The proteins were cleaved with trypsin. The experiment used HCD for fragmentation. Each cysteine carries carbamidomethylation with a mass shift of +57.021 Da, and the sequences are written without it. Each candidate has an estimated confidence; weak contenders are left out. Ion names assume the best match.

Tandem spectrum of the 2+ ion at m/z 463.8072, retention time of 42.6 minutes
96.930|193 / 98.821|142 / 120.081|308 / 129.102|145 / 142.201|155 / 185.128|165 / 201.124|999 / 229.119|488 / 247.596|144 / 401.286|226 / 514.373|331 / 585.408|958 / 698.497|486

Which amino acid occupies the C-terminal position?
Arginine (R)

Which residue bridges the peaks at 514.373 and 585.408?
Observed 71.035, residue mass 71.037, matched to alanine (A).

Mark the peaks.
401.286  y3
514.373  y4
585.408  y5
698.497  y6
229.119  b2
201.124  a2
185.128  int. IA

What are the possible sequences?
DLIAIILR
Estimated confidence: 99%
Also possible: n/a

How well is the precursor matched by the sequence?
Calculated m/z: 463.8053; error: +4.1 ppm.

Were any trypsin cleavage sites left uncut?
Missed cleavages: none.

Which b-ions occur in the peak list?
b2.